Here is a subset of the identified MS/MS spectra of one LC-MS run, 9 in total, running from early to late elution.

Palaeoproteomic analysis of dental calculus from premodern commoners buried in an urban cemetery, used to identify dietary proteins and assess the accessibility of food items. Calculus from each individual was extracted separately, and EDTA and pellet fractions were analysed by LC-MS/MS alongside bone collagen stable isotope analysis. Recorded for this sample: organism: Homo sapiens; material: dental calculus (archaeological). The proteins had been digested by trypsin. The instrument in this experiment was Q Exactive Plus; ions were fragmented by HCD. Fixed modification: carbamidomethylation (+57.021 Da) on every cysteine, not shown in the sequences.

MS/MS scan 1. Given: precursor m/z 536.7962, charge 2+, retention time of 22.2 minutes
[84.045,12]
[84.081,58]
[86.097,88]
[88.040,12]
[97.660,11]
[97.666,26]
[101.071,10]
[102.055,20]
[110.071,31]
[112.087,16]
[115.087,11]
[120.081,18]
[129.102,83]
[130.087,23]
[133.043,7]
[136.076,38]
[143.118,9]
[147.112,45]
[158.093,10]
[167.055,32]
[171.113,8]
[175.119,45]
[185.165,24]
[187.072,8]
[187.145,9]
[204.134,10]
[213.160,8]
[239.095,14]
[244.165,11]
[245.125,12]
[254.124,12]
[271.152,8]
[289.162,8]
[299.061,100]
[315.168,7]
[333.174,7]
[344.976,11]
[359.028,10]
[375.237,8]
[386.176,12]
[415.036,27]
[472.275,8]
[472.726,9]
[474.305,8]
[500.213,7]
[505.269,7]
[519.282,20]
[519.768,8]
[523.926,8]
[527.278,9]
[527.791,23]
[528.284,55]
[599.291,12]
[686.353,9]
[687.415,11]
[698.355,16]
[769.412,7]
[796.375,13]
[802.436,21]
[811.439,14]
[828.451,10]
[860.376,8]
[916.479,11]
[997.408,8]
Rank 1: NRN(deam)NVVLSR - 99%
Molecular formula: C43H77N17O15
Intensity explained: 31%
Cleavages seen: 7 of 8
Order taken from the database: N1-R2
Interpreted peaks:
* 86.097 = immonium L/I
* 112.087 = immonium R-NH3
* 158.093 = y1-NH3
* 175.119 = y1
* 245.125 = y2-NH3
* 254.124 = b2-NH3
* 271.152 = b2
* 375.237 = y3
* 386.176 = b3
* 474.305 = y4
* 500.213 = b4
* 527.791 = precursor-H2O²⁺
* 528.284 = precursor-NH3²⁺
* 599.291 = b5
* 687.415 = y6
* 698.355 = b6
* 802.436 = y7
* 811.439 = b7

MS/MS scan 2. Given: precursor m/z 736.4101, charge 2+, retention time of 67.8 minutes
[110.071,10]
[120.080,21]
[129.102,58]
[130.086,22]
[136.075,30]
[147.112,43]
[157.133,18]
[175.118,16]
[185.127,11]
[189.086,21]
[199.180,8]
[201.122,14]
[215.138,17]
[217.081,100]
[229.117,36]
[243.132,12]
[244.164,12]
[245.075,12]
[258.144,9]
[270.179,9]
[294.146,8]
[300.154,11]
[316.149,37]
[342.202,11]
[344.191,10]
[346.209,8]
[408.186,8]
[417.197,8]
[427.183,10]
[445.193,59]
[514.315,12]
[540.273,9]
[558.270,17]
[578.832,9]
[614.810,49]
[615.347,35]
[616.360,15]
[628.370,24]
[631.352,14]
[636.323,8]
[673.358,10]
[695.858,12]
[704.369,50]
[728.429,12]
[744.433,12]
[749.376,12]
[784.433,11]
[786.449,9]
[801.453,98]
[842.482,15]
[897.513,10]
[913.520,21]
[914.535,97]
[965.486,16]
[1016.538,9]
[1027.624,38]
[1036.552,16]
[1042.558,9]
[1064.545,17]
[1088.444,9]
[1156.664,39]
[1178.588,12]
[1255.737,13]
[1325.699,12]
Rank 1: SEVEILGIREAQK - 99%
Molecular formula: C63H110N18O22
Intensity explained: 62%
Cleavages seen: 9 of 12
Termini: one end was not made by the enzyme
Order taken from the database: S1-E2, R9-E10, A11-Q12
Interpreted peaks:
* 129.102 = y1-H2O
* 130.086 = y1-NH3
* 147.112 = y1
* 189.086 = a2
* 201.122 = internal-EV-CO
* 215.138 = internal-EI-CO
* 217.081 = b2
* 229.117 = internal-EV
* 243.132 = internal-EI
* 258.144 = y2-NH3
* 316.149 = b3
* 342.202 = internal-VEI
* 346.209 = y3
* 417.197 = a4
* 427.183 = b4-H2O
* 445.193 = b4
* 514.315 = y9²⁺
* 558.270 = b5
* 578.832 = y10²⁺
* 628.370 = y11²⁺
* 631.352 = y5
* 744.433 = y6
* 784.433 = y7-NH3
* 801.453 = y7
* 897.513 = y8-NH3
* 914.535 = y8
* 1027.624 = y9
* 1156.664 = y10
* 1255.737 = y11
* 1325.699 = b12

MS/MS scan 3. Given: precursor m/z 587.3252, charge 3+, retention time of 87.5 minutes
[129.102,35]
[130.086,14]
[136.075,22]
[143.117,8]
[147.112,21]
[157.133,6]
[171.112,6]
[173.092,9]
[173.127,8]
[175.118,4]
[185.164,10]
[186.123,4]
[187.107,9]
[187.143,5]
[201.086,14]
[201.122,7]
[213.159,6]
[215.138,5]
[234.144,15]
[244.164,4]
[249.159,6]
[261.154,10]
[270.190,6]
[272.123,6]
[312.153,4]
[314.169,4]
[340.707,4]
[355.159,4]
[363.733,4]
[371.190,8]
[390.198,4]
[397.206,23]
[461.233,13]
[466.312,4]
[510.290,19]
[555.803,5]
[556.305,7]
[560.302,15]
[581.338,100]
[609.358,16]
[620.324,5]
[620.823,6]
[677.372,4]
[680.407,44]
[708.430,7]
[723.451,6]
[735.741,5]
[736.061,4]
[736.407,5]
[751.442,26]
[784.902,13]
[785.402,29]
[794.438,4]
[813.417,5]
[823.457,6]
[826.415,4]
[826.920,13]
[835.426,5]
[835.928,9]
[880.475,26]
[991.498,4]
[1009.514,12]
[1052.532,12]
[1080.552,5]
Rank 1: R(me)VPVDVAEGDVVIYSK - 85%
Molecular formula: C79H130N20O25
Intensity explained: 69%
Cleavages seen: 12 of 15
Order taken from the database: R1-V2, P3-V4, E8-G9
Interpreted peaks:
* 129.102 = y1-H2O
* 130.086 = y1-NH3
* 136.075 = immonium Y
* 143.117 = internal-VA-CO
* 147.112 = y1
* 171.112 = internal-VA
* 173.092 = internal-AE-CO
* 175.118 = b3-H2O²⁺
* 185.164 = internal-VI-CO
* 201.086 = internal-AE
* 213.159 = internal-VI
* 234.144 = y2
* 270.190 = b2
* 272.123 = internal-GDV
* 312.153 = internal-PVD
* 314.169 = internal-VDV
* 340.707 = b6²⁺
* 371.190 = internal-GDVV
* 397.206 = y3
* 466.312 = b4
* 510.290 = y4
* 581.338 = b5
* 609.358 = y5
* 680.407 = b6
* 708.430 = y6
* 723.451 = a7
* 751.442 = b7
* 823.457 = y7
* 880.475 = precursor²⁺
* 991.498 = y9-H2O
* 1009.514 = y9
* 1052.532 = b10
* 1080.552 = y10

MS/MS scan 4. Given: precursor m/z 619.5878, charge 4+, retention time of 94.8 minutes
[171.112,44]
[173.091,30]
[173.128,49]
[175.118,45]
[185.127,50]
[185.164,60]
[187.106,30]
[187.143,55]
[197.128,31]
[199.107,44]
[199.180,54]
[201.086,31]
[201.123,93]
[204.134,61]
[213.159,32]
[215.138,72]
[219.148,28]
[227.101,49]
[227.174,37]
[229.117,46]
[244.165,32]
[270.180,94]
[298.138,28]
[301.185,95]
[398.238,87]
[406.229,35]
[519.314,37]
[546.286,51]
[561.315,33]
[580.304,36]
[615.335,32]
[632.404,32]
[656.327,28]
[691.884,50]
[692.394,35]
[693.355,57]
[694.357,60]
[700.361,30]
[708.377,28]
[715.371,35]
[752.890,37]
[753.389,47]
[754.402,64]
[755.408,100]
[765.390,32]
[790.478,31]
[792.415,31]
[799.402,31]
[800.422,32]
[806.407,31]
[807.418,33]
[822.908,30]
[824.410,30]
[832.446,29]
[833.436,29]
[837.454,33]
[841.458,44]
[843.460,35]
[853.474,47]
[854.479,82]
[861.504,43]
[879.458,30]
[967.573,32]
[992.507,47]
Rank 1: KIQRFLSQPFHVAEVFTGSPGK via the M+2 peak - 90%
Molecular formula: C115H177N31O30
Intensity explained: 21%
Cleavages seen: 7 of 21
Order taken from the database: K1-H11, A13-E14, T17-S19, G21-K22
Interpreted peaks:
* 187.106 = y2-NH3
* 204.134 = y2
* 301.185 = y3
* 546.286 = y6
* 561.315 = b14³⁺
* 691.884 = b11²⁺
* 693.355 = y7
* 694.357 = y7 M+1
* 792.415 = y8
* 832.446 = b14-H2O²⁺
* 841.458 = b14²⁺
* 992.507 = y10

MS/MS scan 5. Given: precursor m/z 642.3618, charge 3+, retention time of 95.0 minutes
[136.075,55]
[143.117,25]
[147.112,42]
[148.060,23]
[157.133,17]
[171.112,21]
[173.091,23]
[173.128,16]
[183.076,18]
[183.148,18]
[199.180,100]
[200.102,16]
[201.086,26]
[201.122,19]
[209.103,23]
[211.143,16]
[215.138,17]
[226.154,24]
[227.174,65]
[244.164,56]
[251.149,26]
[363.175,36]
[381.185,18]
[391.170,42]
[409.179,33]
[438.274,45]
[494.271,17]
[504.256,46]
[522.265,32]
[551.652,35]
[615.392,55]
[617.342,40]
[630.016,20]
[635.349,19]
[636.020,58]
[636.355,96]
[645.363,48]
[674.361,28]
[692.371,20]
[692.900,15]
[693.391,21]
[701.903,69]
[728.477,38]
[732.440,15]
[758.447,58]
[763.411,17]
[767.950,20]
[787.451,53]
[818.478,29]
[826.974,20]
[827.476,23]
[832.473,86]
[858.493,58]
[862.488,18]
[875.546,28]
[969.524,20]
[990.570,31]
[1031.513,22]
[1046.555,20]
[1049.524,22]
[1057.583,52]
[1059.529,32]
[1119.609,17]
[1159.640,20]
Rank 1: EAAHLLGLEDFLSRKPK via the M+1 peak - 99%
Molecular formula: C87H142N24O25
Intensity explained: 73%
Cleavages seen: 13 of 16
Order taken from the database: E1-A2, S13-K15
Interpreted peaks:
* 143.117 = internal-LG-CO
* 147.112 = y1
* 171.112 = internal-LG
* 173.091 = a2
* 173.128 = internal-LS-CO
* 183.076 = b2-H2O
* 199.180 = internal-LL-CO
* 201.086 = b2
* 201.122 = internal-LS
* 209.103 = internal-AH
* 226.154 = y2-H2O
* 227.174 = internal-LL
* 244.164 = y2
* 251.149 = internal-HL
* 381.185 = a4
* 391.170 = b4-H2O
* 409.179 = b4
* 438.274 = y7²⁺
* 494.271 = a5
* 504.256 = b5-H2O
* 522.265 = b5
* 551.652 = y14³⁺
* 615.392 = y5
* 617.342 = b6-H2O
* 635.349 = b6
* 636.020 = precursor-H2O³⁺
* 636.355 = precursor-NH3³⁺
* 645.363 = y11²⁺
* 674.361 = b7-H2O
* 692.371 = b7
* 692.900 = y12-H2O²⁺
* 693.391 = y12-NH3²⁺
* 701.903 = y12²⁺
* 728.477 = y6
* 758.447 = y13²⁺
* 787.451 = b8-H2O
* 826.974 = y14²⁺
* 827.476 = y14²⁺ M+1
* 862.488 = y15²⁺
* 875.546 = y7
* 990.570 = y8
* 1031.513 = b10-H2O
* 1049.524 = b10
* 1119.609 = y9

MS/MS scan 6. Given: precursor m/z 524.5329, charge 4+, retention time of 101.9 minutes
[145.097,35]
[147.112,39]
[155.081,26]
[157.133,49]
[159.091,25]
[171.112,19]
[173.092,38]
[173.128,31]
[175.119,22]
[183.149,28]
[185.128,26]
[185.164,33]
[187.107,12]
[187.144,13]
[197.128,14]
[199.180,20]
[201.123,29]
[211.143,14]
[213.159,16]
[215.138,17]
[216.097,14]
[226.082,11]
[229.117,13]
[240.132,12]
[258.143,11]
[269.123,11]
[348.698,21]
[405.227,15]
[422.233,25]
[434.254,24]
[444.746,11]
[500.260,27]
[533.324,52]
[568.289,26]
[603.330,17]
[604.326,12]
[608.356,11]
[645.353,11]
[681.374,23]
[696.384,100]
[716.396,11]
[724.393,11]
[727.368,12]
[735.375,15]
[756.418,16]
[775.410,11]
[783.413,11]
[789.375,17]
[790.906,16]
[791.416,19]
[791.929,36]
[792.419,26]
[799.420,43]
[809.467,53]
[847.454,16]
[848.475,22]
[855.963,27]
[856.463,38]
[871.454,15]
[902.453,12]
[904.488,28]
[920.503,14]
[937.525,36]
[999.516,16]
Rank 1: ATNPLGRNWFQLYVMRK via the M+1 peak - 99%
Molecular formula: C96H148N28O23S
Intensity explained: 50%
Cleavages seen: 10 of 16
Order taken from the database: A1-T2, G6-F10, M15-R16
Interpreted peaks:
* 145.097 = a2
* 147.112 = y1
* 155.081 = b2-H2O
* 159.091 = immonium W
* 171.112 = internal-LG
* 173.092 = b2
* 183.149 = internal-PL-CO
* 211.143 = internal-PL
* 216.097 = internal-TN
* 269.123 = b3-H2O
* 348.698 = y5²⁺
* 434.254 = y3
* 533.324 = y4
* 603.330 = y14³⁺
* 696.384 = y5
* 790.906 = y12-NH3²⁺
* 799.420 = y12²⁺
* 809.467 = y6
* 847.454 = y13-NH3²⁺
* 855.963 = y13²⁺
* 856.463 = y13²⁺ M+1
* 904.488 = y14²⁺
* 920.503 = y7-NH3
* 937.525 = y7

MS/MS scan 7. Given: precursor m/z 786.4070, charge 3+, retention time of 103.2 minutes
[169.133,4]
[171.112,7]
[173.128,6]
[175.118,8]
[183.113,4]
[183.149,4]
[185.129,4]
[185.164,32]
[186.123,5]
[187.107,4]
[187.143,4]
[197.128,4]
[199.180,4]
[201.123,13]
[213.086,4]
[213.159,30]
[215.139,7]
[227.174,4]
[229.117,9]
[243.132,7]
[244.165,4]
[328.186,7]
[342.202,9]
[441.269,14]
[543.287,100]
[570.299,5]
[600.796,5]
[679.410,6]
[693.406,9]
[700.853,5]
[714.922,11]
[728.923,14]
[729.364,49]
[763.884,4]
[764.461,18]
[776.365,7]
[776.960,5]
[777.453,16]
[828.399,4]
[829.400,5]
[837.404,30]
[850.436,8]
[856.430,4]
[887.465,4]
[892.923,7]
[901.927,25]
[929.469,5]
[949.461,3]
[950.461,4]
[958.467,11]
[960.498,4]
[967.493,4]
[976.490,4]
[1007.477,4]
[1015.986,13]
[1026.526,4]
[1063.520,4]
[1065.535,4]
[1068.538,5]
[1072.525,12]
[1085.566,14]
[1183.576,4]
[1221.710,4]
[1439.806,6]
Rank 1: LVLDIETDGSIDPEEAVRSAAR via the M+1 peak - 90%
Molecular formula: C99H166N28O38
Intensity explained: 70%
Cleavages seen: 10 of 21
Order taken from the database: L1-V2, T7-D8, S10-I11, P13-A21
Interpreted peaks:
* 171.112 = internal-AV
* 173.128 = internal-SI-CO
* 175.118 = y1
* 183.113 = internal-SI-H2O
* 185.164 = a2
* 201.123 = internal-SI
* 213.086 = internal-DP
* 213.159 = b2
* 215.139 = internal-IE-CO
* 229.117 = internal-LD
* 243.132 = internal-IE
* 328.186 = internal-VLD
* 342.202 = internal-LDI
* 441.269 = b4
* 543.287 = y10²⁺
* 600.796 = y11²⁺
* 700.853 = y13²⁺
* 729.364 = y14²⁺
* 828.399 = y16-H2O²⁺
* 837.404 = y16²⁺
* 892.923 = y17-H2O²⁺
* 901.927 = y17²⁺
* 949.461 = y18-H2O²⁺
* 958.467 = y18²⁺
* 1007.477 = y19-NH3²⁺
* 1015.986 = y19²⁺
* 1063.520 = y20-H2O²⁺
* 1068.538 = y10-NH3
* 1072.525 = y20²⁺
* 1085.566 = y10
* 1183.576 = y11-NH3

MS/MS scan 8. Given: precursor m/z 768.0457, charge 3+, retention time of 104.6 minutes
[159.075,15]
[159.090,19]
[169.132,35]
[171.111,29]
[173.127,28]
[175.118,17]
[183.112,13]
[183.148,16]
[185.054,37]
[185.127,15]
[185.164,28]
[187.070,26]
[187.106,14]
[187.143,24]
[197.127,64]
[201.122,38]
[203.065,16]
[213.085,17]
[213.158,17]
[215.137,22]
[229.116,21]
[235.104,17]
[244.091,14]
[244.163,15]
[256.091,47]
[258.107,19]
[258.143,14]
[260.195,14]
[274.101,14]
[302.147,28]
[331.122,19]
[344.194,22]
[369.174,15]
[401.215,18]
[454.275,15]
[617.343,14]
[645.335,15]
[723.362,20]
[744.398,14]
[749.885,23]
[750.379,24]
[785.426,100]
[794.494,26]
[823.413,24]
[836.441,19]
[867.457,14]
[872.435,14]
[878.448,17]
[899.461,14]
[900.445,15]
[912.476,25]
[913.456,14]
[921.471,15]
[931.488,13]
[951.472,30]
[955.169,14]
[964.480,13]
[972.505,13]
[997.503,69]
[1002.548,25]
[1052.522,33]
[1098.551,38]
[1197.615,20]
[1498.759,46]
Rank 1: N(deam)SAGEPVFPGFVTPDPAYHGLK via the M+1 peak - 90%
Molecular formula: C107H153N25O32
Intensity explained: 43%
Cleavages seen: 14 of 21
Order taken from the database: N1-S2, P6-V7, P9-F11, P16-A17, H19-G20, L21-K22
Interpreted peaks:
* 185.054 = b2-H2O
* 203.065 = b2
* 256.091 = b3-H2O
* 258.107 = internal-AGE
* 260.195 = y2
* 274.101 = b3
* 302.147 = internal-FPG
* 331.122 = b4
* 344.194 = internal-PVF
* 401.215 = internal-VFPG
* 454.275 = y4
* 617.343 = y5
* 645.335 = internal-PVFPGF
* 749.885 = y14²⁺
* 785.426 = y7
* 823.413 = y15²⁺
* 900.445 = y8
* 912.476 = y17-H2O²⁺
* 921.471 = y17²⁺
* 997.503 = y9
* 1098.551 = y10
* 1197.615 = y11
* 1498.759 = y14

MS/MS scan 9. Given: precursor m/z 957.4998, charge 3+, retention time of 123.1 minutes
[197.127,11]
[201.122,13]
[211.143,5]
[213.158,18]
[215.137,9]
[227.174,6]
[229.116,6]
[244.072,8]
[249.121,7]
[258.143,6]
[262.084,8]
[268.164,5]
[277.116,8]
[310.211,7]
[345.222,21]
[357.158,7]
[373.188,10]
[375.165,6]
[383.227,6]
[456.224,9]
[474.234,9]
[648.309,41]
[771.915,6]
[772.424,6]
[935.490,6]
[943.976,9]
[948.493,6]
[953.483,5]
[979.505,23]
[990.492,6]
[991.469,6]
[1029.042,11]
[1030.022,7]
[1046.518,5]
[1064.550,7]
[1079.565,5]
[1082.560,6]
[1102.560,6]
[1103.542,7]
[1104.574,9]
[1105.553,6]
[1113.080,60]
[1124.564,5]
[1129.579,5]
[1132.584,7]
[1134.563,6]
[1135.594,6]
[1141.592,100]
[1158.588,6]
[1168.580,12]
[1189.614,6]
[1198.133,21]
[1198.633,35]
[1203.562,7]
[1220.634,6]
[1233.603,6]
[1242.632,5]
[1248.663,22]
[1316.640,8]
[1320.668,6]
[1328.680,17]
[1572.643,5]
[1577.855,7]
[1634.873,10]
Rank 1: IVCTLGPAVASQEGILRLVQDGMDVAR via the M+2 peak - 90%
Molecular formula: C122H210N36O39S2
Intensity explained: 70%
Cleavages seen: 13 of 26
Order taken from the database: I1-V2, S11-E13, G14-R17, L18-D21, G22-D24, V25-R27
Interpreted peaks:
* 197.127 = internal-TL-H2O
* 213.158 = b2
* 215.137 = internal-TL
* 227.174 = internal-IL
* 244.072 = internal-CT-H2O
* 258.143 = internal-VAS
* 262.084 = internal-CT
* 268.164 = internal-LGP
* 345.222 = y3
* 357.158 = internal-CTL-H2O
* 373.188 = b3
* 375.165 = internal-CTL
* 456.224 = b4-H2O
* 474.234 = b4
* 648.309 = y6
* 771.915 = y14²⁺
* 943.976 = y17²⁺
* 979.505 = y18²⁺
* 1029.042 = y19²⁺
* 1064.550 = y20²⁺
* 1103.542 = y10
* 1104.574 = y21-NH3²⁺
* 1113.080 = y21²⁺
* 1132.584 = y22-H2O²⁺
* 1141.592 = y22²⁺
* 1189.614 = y23-NH3²⁺
* 1198.133 = y23²⁺
* 1198.633 = y23²⁺ M+1
* 1248.663 = y24²⁺
* 1328.680 = y25²⁺